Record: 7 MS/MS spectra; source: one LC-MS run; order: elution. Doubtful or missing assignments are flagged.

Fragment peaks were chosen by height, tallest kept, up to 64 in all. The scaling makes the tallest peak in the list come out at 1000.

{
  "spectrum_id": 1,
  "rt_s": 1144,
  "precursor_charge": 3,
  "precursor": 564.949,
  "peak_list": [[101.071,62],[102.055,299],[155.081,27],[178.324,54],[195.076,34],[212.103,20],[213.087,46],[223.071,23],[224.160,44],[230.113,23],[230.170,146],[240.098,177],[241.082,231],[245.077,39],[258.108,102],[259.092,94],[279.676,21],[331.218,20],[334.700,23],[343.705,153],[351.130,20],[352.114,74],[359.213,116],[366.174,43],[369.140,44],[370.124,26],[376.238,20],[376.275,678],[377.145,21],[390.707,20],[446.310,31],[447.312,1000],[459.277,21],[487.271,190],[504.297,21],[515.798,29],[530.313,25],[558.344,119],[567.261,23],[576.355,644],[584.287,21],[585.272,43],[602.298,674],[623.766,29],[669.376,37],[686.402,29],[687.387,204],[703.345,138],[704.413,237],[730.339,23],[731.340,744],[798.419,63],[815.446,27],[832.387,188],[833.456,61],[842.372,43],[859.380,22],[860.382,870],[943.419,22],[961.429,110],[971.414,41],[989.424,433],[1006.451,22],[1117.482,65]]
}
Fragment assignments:
| m/z | ion |
|---|---|
| 101.071 | Q immonium |
| 102.055 | E immonium |
| 224.160 | y2 2+ |
| 230.113 | int. EQ-CO |
| 230.170 | cleaved tag |
| 240.098 | int. EQ-H2O |
| 241.082 | int. EE-H2O |
| 245.077 | int. DE |
| 258.108 | int. EQ |
| 259.092 | int. EE |
| 279.676 | y3-H2O 2+ |
| 331.218 | a1 |
| 343.705 | y4-H2O 2+ |
| 359.213 | b1 |
| 376.275 | y1 |
| 447.312 | y2 |
| 459.277 | a2 |
| 487.271 | b2 |
| 558.344 | y3-H2O |
| 576.355 | y3 |
| 584.287 | b3-H2O |
| 585.272 | b3-NH3 |
| 602.298 | b3 |
| 686.402 | y4-H2O |
| 687.387 | y4-NH3 |
| 703.345 | a4 |
| 704.413 | y4 |
| 731.340 | b4 |
| 815.446 | y5-H2O |
| 832.387 | a5 |
| 833.456 | y5 |
| 842.372 | b5-H2O |
| 860.382 | b5 |
| 961.429 | a6 |
| 971.414 | b6-H2O |
| 989.424 | b6 |
| 1117.482 | b7 |
Putative peptide: [TMT6plex]-EQDEEEQEAK[TMT6plex]
Estimated probability: 0.75
Other contenders: another sequence or form 0.25

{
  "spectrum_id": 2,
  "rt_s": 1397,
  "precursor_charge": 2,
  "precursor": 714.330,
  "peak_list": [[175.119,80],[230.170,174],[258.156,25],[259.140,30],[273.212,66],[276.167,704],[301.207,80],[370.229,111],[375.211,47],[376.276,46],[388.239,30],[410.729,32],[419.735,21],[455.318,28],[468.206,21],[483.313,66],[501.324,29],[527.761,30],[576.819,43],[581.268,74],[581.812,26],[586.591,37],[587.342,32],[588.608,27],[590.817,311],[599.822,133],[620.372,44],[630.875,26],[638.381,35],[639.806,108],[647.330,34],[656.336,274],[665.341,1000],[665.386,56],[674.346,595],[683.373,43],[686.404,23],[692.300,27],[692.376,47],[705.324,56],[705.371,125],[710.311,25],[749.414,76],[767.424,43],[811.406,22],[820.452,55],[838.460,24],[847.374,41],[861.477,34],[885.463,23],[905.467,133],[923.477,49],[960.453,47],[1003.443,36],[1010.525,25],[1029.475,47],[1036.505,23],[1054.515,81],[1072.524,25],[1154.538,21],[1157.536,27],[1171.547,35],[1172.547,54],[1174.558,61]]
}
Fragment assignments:
| m/z | ion |
|---|---|
| 175.119 | y1 |
| 230.170 | cleaved tag |
| 258.156 | y2-H2O |
| 259.140 | y2-NH3 |
| 273.212 | a1 |
| 276.167 | y2 |
| 301.207 | b1 |
| 370.229 | b2-H3PO4 |
| 468.206 | b2 |
| 483.313 | b3-H3PO4 |
| 527.761 | b8-H3PO4 2+ |
| 620.372 | b4-H3PO4 |
| 665.341 | precursor-H3PO4 2+ |
| 692.300 | y6-H2O |
| 705.324 | precursor-H2O 2+ |
| 710.311 | y6 |
| 847.374 | y7 |
| 960.453 | y8 |
| 1029.475 | y9-H3PO4 |
| 1054.515 | b8-H3PO4 |
Putative peptide: [TMT6plex]-AS[Phospho]LHAM[Oxidation]ESTR
Estimated probability: 0.95

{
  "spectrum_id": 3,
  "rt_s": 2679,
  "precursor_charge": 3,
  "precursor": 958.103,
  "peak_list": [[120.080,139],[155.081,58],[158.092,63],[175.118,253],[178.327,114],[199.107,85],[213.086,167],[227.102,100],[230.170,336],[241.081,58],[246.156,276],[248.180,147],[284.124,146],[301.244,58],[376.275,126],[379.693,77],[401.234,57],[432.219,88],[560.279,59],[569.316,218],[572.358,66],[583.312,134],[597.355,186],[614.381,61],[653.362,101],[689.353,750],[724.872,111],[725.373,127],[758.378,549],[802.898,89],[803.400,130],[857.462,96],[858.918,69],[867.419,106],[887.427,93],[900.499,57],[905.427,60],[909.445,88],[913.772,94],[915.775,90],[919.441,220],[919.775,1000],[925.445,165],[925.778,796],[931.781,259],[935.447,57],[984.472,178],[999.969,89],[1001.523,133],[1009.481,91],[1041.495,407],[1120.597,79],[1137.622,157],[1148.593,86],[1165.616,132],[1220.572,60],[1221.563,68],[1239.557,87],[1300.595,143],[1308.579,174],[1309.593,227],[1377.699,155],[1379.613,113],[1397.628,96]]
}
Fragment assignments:
| m/z | ion |
|---|---|
| 120.080 | F immonium |
| 155.081 | int. GP |
| 158.092 | y1-NH3 |
| 175.118 | y1 |
| 199.107 | int. PT |
| 213.086 | int. PD |
| 227.102 | int. PE |
| 230.170 | cleaved tag |
| 246.156 | y2 |
| 284.124 | int. PDA |
| 301.244 | a1 |
| 379.693 | y7 2+ |
| 432.219 | y4 |
| 560.279 | y5 |
| 583.312 | b8 2+ |
| 597.355 | b3-NH3 |
| 614.381 | b3 |
| 689.353 | b10 2+ |
| 724.872 | b11 2+ |
| 725.373 | b11 2+ isotope |
| 758.378 | y7 |
| 802.898 | b13-H3PO4 2+ |
| 803.400 | b13-H3PO4 2+ isotope |
| 857.462 | b5-NH3 |
| 867.419 | b14-H3PO4 2+ |
| 887.427 | y8 |
| 925.445 | precursor-H3PO4 3+ |
| 984.472 | y9 |
| 1001.523 | b7-NH3 |
| 1041.495 | y10 |
| 1137.622 | a8 |
| 1148.593 | b8-NH3 |
| 1165.616 | b8 |
| 1239.557 | y12-H3PO4 |
| 1377.699 | b10 |
| 1397.628 | y14-H3PO4 |
Putative peptide: [TMT6plex]-VERPYSGFPDASS[Phospho]EGPEPTQGEAR
Estimated probability: 0.85
Other contenders: [TMT6plex]-VERPYSGFPDAS[Phospho]SEGPEPTQGEAR 0.10

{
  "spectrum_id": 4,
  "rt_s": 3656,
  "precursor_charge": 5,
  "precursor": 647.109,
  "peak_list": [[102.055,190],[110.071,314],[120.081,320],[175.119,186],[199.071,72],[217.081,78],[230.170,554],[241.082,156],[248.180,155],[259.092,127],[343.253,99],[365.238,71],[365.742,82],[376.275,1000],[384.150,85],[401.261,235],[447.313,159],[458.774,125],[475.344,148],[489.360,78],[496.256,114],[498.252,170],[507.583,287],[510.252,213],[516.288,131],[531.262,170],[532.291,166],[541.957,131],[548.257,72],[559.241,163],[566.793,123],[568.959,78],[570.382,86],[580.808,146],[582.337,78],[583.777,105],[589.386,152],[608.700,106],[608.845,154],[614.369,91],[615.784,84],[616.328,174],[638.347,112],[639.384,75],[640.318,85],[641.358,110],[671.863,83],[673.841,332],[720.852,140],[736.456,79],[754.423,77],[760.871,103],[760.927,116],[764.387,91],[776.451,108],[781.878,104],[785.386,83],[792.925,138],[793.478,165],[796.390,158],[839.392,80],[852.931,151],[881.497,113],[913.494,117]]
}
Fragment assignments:
| m/z | ion |
|---|---|
| 102.055 | E immonium |
| 110.071 | H immonium |
| 175.119 | y1 |
| 230.170 | cleaved tag |
| 343.253 | b1 |
| 365.742 | y4 2+ |
| 401.261 | y5 2+ |
| 458.774 | y6 2+ |
| 510.252 | b7-H3PO4 2+ |
| 516.288 | y7 2+ |
| 559.241 | b7 2+ |
| 566.793 | b8-H3PO4 2+ |
| 580.808 | y8 2+ |
| 615.784 | b8 2+ |
| 616.328 | y9 2+ |
| 671.863 | b10-H3PO4 2+ |
| 673.841 | y10 2+ |
| 720.852 | b10 2+ |
| 781.878 | y12 2+ |
| 785.386 | b5-H3PO4 |
| 839.392 | y13 2+ |
Putative peptide: [TMT6plex]-IEDS[Phospho]EPHIPLIDDTDAEDDAPTK[TMT6plex]R picked at isotope +1
Estimated probability: 0.99

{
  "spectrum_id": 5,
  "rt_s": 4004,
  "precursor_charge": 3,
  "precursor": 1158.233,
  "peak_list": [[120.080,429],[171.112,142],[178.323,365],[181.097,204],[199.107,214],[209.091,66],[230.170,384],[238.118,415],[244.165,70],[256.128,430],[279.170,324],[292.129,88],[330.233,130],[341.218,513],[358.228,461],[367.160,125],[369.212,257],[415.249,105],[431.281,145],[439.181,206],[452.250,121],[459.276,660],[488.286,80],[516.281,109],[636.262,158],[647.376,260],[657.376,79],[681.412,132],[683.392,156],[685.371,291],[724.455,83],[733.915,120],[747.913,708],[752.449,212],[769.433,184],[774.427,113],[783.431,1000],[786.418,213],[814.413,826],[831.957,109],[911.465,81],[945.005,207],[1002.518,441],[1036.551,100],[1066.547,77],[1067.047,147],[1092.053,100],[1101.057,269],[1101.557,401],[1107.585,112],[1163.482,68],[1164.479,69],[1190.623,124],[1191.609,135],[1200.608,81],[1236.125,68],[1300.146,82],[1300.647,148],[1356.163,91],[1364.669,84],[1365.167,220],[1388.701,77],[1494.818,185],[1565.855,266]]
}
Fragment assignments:
| m/z | ion |
|---|---|
| 120.080 | F immonium |
| 171.112 | int. GI |
| 181.097 | int. TP-H2O |
| 199.107 | int. TP |
| 230.170 | cleaved tag |
| 238.118 | int. PTG-H2O |
| 256.128 | int. PTG |
| 279.170 | y2 |
| 330.233 | a1 |
| 358.228 | b1 |
| 369.212 | int. PTGI |
| 431.281 | a2 |
| 439.181 | int. PPED |
| 459.276 | b2 |
| 516.281 | int. PTGIF |
| 647.376 | y6 |
| 657.376 | a4 |
| 681.412 | int. EPPK[TMT6plex] |
| 683.392 | b8 2+ |
| 685.371 | b4 |
| 747.913 | b9 2+ |
| 752.449 | int. PPK[TMT6plex]EA |
| 774.427 | b10-H2O 2+ |
| 783.431 | b10 2+ |
| 786.418 | a5 |
| 814.413 | b5 |
| 831.957 | b11 2+ |
| 911.465 | b6 |
| 945.005 | b13 2+ |
| 1002.518 | b14 2+ |
| 1066.547 | b15 2+ |
| 1067.047 | b15 2+ isotope |
| 1101.057 | b16-H3PO4 2+ |
| 1101.557 | b16-H3PO4 2+ isotope |
| 1300.146 | b20-H3PO4 2+ |
| 1300.647 | b20-H3PO4 2+ isotope |
| 1364.669 | b21-H3PO4 2+ |
| 1365.167 | b21-H3PO4 2+ isotope |
| 1494.818 | b9 |
| 1565.855 | b10 |
Putative peptide: [TMT6plex]-QTPEEPPK[TMT6plex]EAPPEDQS[Phospho]PTAEEPTGIFL
Estimated probability: 0.98

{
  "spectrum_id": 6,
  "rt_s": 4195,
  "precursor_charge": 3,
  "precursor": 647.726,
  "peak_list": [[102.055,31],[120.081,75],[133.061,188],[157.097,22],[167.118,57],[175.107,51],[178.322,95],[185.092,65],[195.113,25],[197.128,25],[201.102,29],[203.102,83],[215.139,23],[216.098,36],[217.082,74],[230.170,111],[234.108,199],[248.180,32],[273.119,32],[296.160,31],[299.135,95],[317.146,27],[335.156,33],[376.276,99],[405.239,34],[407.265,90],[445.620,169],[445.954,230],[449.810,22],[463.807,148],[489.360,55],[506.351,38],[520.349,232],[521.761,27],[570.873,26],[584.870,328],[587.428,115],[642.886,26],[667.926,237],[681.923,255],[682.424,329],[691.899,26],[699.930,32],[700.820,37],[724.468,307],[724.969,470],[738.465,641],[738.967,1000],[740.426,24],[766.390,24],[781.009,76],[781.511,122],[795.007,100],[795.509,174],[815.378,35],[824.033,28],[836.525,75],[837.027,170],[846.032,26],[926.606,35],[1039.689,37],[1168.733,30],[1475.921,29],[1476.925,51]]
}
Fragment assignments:
| m/z | ion |
|---|---|
| 102.055 | E immonium |
| 230.170 | cleaved tag |
| 376.276 | y1 |
| 407.265 | b5 2+ |
| 463.807 | b6 2+ |
| 520.349 | b7 2+ |
| 570.873 | b8 2+ |
| 682.424 | b4-H2O |
| 795.509 | b5-H2O |
| 926.606 | b6 |
| 1039.689 | b7 |
Putative peptide: [TMT6plex]-RASRLLLTSEAHK[TMT6plex] picked at isotope +1
Estimated probability: 0.50
Other contenders: another sequence or form 0.50

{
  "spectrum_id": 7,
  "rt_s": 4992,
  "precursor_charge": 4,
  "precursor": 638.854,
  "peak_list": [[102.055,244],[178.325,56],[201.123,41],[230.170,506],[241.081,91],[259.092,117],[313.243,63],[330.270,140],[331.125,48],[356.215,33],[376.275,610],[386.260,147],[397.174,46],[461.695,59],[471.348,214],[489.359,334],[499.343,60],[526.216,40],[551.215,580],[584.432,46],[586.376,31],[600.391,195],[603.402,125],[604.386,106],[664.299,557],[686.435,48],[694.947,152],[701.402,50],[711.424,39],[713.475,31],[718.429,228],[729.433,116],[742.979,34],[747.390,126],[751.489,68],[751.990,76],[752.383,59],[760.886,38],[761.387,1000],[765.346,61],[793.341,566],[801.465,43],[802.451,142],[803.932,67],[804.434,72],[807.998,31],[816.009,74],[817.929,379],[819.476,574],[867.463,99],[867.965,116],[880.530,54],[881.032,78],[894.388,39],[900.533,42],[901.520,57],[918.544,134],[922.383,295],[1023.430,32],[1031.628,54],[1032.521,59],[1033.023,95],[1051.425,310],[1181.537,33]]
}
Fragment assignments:
| m/z | ion |
|---|---|
| 102.055 | E immonium |
| 201.123 | int. VT |
| 230.170 | cleaved tag |
| 241.081 | int. EE-H2O |
| 259.092 | int. EE |
| 331.125 | int. TN[Deamidated]N |
| 376.275 | y1 |
| 471.348 | y2-H2O |
| 489.359 | y2 |
| 551.215 | b3 |
| 584.432 | int. LK[TMT6plex]I |
| 586.376 | y3-NH3 |
| 600.391 | int. ELK[TMT6plex] |
| 603.402 | y3 |
| 664.299 | b4 |
| 686.435 | y8-NH3 2+ |
| 694.947 | y8 2+ |
| 701.402 | y4-NH3 |
| 713.475 | int. ELK[TMT6plex]I |
| 718.429 | y4 |
| 729.433 | int. EELK[TMT6plex] |
| 742.979 | y9-NH3 2+ |
| 751.489 | y9 2+ |
| 751.990 | y9 2+ isotope |
| 752.383 | b9-H2O 2+ |
| 761.387 | b9 2+ |
| 765.346 | a5 |
| 793.341 | b5 |
| 801.465 | y5-H2O |
| 802.451 | y5-NH3 |
| 816.009 | y10 2+ |
| 817.929 | b10 2+ |
| 819.476 | y5 |
| 867.463 | b11 2+ |
| 867.965 | b11 2+ isotope |
| 880.530 | y11 2+ |
| 881.032 | y11 2+ isotope |
| 894.388 | a6 |
| 900.533 | y6-H2O |
| 901.520 | y6-NH3 |
| 918.544 | y6 |
| 922.383 | b6 |
| 1023.430 | a7 |
| 1031.628 | y7 |
| 1032.521 | b14 2+ |
| 1033.023 | b14 2+ isotope |
| 1051.425 | b7 |
Putative peptide: [TMT6plex]-C[Methylthio]GDLEEELK[TMT6plex]IVTN[Deamidated]NLK[TMT6plex]
Estimated probability: 0.70
Other contenders: [TMT6plex]-C[Methylthio]GDLEEELK[TMT6plex]IVTNN[Deamidated]LK[TMT6plex] 0.30

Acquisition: Origin (species): Mus musculus. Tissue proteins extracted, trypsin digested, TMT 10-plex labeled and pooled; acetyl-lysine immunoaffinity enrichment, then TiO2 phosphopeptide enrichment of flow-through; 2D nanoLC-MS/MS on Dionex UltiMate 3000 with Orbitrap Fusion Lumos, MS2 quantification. Sample conditions: strain: C57BL/6J; material: quadriceps muscle; extract: TiO2 phosphopeptide enrichment (acetyl-lysine flow-through); sex: female; mixed groups: young, aged, aged + Corylin, pooled reference. The proteins underwent trypsin digestion. Instrument of acquisition: Orbitrap Fusion Lumos.